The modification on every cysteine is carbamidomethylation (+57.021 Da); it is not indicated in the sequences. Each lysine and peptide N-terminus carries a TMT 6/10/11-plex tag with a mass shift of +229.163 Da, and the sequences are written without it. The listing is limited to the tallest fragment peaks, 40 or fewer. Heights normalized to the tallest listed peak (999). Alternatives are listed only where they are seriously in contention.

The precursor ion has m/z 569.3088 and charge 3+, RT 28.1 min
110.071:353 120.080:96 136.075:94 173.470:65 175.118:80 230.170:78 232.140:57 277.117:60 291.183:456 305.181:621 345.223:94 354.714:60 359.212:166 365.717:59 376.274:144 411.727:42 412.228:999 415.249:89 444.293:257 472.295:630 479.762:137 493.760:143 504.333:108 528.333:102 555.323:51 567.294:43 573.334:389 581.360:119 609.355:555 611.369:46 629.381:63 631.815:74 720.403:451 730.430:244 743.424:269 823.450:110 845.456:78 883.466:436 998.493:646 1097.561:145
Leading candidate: ELHVDYFEVLGR
Confidence in the match: 0.99
Modified residues: only the fixed ones; Chemical formula: C76[13C]4H121N18[15N]O22; Precursor mass error: +0.4 ppm; Bonds covered: 11 of 11; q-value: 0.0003; Species: Chaetomium thermophilum; Residues whose order the peaks leave open: none
Ions assigned:
110.071 353 imm(H)
120.080 96 imm(F)
136.075 94 imm(Y)
173.470 65 ?
175.118 80 y1
230.170 78 whole tag
232.140 57 y2
277.117 60 internal-FE
291.183 456 ?
305.181 621 b3^2
345.223 94 y3
354.714 60 b4^2
359.212 166 b1
365.717 59 ?
376.274 144 ?
411.727 42 ?
412.228 999 b5^2
415.249 89 ?
444.293 257 y4
472.295 630 b2
479.762 137 ?
493.760 143 b6^2
504.333 108 ?
528.333 102 ?
555.323 51 y5-H2O
567.294 43 b7^2
573.334 389 y5
581.360 119 a3
609.355 555 b3
611.369 46 ?
629.381 63 ?
631.815 74 b8^2
720.403 451 y6
730.430 244 ?
743.424 269 ?
823.450 110 b5
845.456 78 ?
883.466 436 y7
998.493 646 y8
1097.561 145 y9

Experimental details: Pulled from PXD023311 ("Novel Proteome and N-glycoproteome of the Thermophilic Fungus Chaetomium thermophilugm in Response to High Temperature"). Taxon: Thermochaetoides thermophila. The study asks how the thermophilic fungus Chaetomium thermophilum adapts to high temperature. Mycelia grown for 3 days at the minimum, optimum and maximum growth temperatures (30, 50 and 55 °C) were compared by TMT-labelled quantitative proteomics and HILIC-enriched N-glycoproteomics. Sample conditions: strain: CGMCC 3.17990; material: mycelium; medium: CCM medium; time: 3 days growth; temperature: 30, 50 and 55 °C mixed in one TMT set; fraction: 12. Proteins were proteolysed with trypsin. Fragmentation by HCD; spectra measured on Q Exactive Plus.